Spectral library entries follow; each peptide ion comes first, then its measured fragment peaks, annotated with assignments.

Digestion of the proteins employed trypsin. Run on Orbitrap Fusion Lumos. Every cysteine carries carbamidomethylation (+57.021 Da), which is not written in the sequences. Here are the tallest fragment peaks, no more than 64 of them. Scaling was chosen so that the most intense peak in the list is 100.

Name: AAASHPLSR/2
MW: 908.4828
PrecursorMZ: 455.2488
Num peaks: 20
110.071 21 immonium H
115.086 20 a_2
129.102 12
143.081 16 b_2
157.155 6
175.119 6 y_1
200.372 6
207.172 6
214.116 6 b_3
225.098 8 int. SH
283.260 6
305.178 11 y_5++
348.692 7 y_6++
384.207 10 y_7++
410.213 8
419.734 12 y_8++
472.286 100 y_4
609.350 16 y_5
696.381 24 y_6
767.418 25 y_7
Conf.: 99%

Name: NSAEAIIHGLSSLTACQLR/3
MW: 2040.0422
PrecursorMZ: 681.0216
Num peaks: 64
110.071 14 immonium H
115.050 4
120.080 3
129.066 6
131.081 4 int. SA-CO
143.117 4
157.061 14
159.076 4 int. SA
173.091 3 int. TA
174.087 26 a_2
175.119 7 y_1
184.071 5 b_2-H2O
185.055 4 b_2-NH3
195.086 4 int. HG
201.086 8 int. AE
202.082 30 b_2
228.097 3
251.149 5 int. IH
255.108 5 b_3-H2O
256.092 5 b_3-NH3
272.119 23
288.648 3 y_4++
308.171 4 int. IHG
314.170 5 int. EAI
369.138 4
385.204 8 int. AEAI
402.164 3 b_4
416.261 4 y_3
421.253 3 int. IIHG
472.240 3
482.228 3
564.308 6
576.290 25 y_4
621.331 4
635.346 4
647.327 39 y_5
663.835 3
748.375 65 y_6
784.936 3 y_14++
861.464 17 y_7
875.974 6 y_16-H2O++
876.461 6 y_16-NH3++
920.497 13 y_17++
948.490 19 y_8
963.997 3 y_18++
969.487 6
989.497 3 b_10-NH3
1018.503 3 y_9-NH3
1035.523 38 y_9
1037.514 5
1094.587 3
1148.613 8 y_10
1149.602 8
1162.588 3 b_12-H2O
1187.605 5 y_11-H2O
1205.626 66 y_11
1207.618 11
1324.672 8 y_12-H2O
1342.686 100 y_12
1455.767 26 y_13
1639.888 22 y_15
1768.934 25 y_16
1840.967 27
1928.007 8
Conf.: 99%

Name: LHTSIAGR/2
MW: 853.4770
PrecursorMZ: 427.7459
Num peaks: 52
110.071 37 immonium H
112.087 1 immonium R-NH3
129.102 2
136.075 2
138.066 1
147.112 1
158.092 4 y_1-NH3
166.061 22
166.097 1
175.119 8 y_1
178.134 7
189.087 1 int. TS
190.134 1
193.107 1
195.088 2
205.144 1
206.129 1
207.160 1
215.114 3 y_2-NH3
221.103 1 int. HT-H2O
223.155 16 a_2
232.140 2 y_2
233.140 1 b_2-H2O
234.123 18
239.113 7 int. HT
244.165 1
251.150 58 b_2
284.159 3 int. TSI-H2O
286.150 8 y_3-NH3
290.160 3
302.171 2 int. TSI
303.177 4 y_3
334.186 1 b_3-H2O
352.195 5 b_3
353.686 1
373.207 1 int. TSIA
399.234 1 y_4-NH3
410.229 2
416.261 6 y_4
421.216 1 b_4-H2O
485.281 2 y_5-H2O
503.292 33 y_5
560.313 7
568.312 2
570.299 1
586.326 15 y_6-H2O
604.339 100 y_6
614.325 15
723.387 51 y_7-H2O
741.397 27 y_7
801.434 2
836.470 9
Conf.: 99%

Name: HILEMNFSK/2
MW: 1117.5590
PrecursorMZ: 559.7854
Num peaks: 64
102.055 2 immonium E
110.071 20 immonium H
120.081 6 immonium F
129.102 13 y_1-H2O
130.086 2 y_1-NH3
142.097 3
147.113 4 y_1
157.097 13
158.092 11
175.119 42
178.134 4
183.113 2
197.128 2
199.180 3
201.088 3
201.123 4
214.155 3
215.138 5
223.155 29 a_2
228.134 2
229.117 4
234.145 6 y_2
242.150 11
243.133 3
251.150 16 b_2
257.161 20
274.187 100
286.139 27
289.094 4
314.172 3
316.113 5
325.188 2
327.239 3
346.223 5 b_3-H2O
357.212 3
360.199 6
368.193 12
381.215 3 y_3
385.209 5
386.204 9
402.178 4
473.282 9
493.278 4 b_4
495.259 3 y_4
517.299 2
524.280 9
541.307 3
542.294 18
585.317 2
601.341 6
602.344 12
624.318 3 b_5
626.295 5 y_5
738.359 6 b_6
746.348 2
755.340 4 y_6
761.372 6
762.374 14
763.372 42
868.421 17 y_7
875.460 6
876.458 25
981.509 6 y_8
1100.554 2
Conf.: 99%

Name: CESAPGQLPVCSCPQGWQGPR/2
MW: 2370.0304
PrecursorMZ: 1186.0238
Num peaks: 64
120.080 7
133.043 8 a_1
147.112 3
165.102 7
172.107 4
200.139 5
228.134 3
246.180 3
255.144 4 y_2-NH3
262.083 4 a_2
272.171 2 y_2
275.080 8
280.110 3
283.139 45 int. PGQ
290.079 11 b_2
308.105 29
329.194 7 y_3
331.139 5
357.158 3 int. PVC
359.100 10 b_3-H2O
368.229 8
377.112 9 b_3
388.164 5
396.223 14 int. PGQL
422.147 26
430.137 8 b_4-H2O
448.150 4 b_4
457.249 4 y_4
490.211 4
507.239 10
535.230 7
546.327 5
573.248 3
592.347 2 int. PGQLPV
666.274 3
693.393 6
700.351 6 y_6
712.274 2 b_7-H2O
730.281 3 b_7
764.843 3 y_13++
821.383 3 y_14++
825.346 6 b_8-H2O
830.453 12
843.371 4 b_8
925.464 25 y_8
953.929 3 y_17-NH3++
959.504 3
1085.493 9 y_9
1087.550 6
1172.522 14 y_10
1202.567 4
1332.554 21 y_11
1358.667 5
1359.654 3
1431.612 4 y_12
1432.640 3
1511.655 3 y_13-NH3
1528.672 100 y_13
1560.715 2
1641.759 13 y_14
1704.787 2
1705.763 4
1923.884 9 y_17
1923.915 6
Conf.: 99%

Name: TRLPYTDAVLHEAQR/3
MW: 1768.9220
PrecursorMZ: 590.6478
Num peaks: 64
110.071 17 immonium H
129.102 2
136.075 3 immonium Y
147.112 2
175.119 7 y_1
199.180 1
217.081 2 int. TD
223.155 2 int. LH-CO
231.096 2
241.084 2
241.130 5 b_2-NH3
249.097 2 int. HE-H2O
251.149 3 int. LH
258.154 3 b_2
259.092 4
267.109 3 int. HE
302.650 2
303.180 2 y_2
326.171 1
354.166 2
366.703 2 b_6++
371.239 5 b_3
374.214 15 y_3
380.191 2 int. LHE
426.736 2 y_7++
477.197 2 int. PYTD
484.320 2
485.245 2 y_4-H2O
503.256 33 y_4
568.259 5
570.292 1 y_10++
575.975 1
576.641 2
603.359 5 a_5
623.290 2 y_5-NH3
631.353 9 b_5
634.839 2
640.314 100 y_5
679.292 2
697.298 10
699.371 2
700.357 1
700.852 2
732.402 2 b_6
734.388 2 b_13++
753.398 56 y_6
810.386 6
829.419 5 b_7-H2O
847.429 62 b_7
852.466 10 y_7
890.474 1 a_8
900.456 4 b_8-H2O
918.465 57 b_8
923.482 6
923.502 9 y_8
989.536 14 a_9
1017.534 37 b_9
1038.530 3 y_9
1102.621 7 a_10
1130.618 21 b_10
1139.558 1
1512.772 3 y_13
1751.920 6
1769.928 83 parent
Conf.: 99%